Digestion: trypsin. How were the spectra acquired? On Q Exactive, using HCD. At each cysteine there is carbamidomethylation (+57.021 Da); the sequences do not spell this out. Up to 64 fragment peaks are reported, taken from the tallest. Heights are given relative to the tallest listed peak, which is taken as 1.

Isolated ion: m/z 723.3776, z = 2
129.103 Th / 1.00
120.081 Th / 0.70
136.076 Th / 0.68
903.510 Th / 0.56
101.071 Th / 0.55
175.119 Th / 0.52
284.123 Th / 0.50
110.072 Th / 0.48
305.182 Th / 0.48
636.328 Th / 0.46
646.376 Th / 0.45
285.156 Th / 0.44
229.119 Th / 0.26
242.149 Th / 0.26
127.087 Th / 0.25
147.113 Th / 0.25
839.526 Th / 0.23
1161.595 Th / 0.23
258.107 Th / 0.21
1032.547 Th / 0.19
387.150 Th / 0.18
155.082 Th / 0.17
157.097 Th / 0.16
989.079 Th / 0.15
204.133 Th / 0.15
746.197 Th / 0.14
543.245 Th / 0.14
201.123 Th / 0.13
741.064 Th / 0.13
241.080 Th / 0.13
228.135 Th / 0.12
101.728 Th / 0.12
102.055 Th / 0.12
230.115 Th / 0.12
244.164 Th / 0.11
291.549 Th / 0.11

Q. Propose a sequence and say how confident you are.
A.
  (+43.01)-IQEEGTVVELTGK - strong

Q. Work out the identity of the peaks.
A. a1 = 129.103, y9 = 903.510, Imm-Q = 101.071, y3 = 305.182, y12-H2O 2+ = 636.328, y6 = 646.376, b2 = 285.156, int. VE = 229.119, y1 = 147.113, y11 = 1161.595, int. QE = 258.107, y10 = 1032.547, int. QEE = 387.150, b1 = 157.097, y2 = 204.133, b4 = 543.245, int. TV = 201.123, Imm-E = 102.055, int. QE-CO = 230.115

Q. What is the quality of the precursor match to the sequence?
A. Expected m/z 723.3777; deviation -0.2 ppm.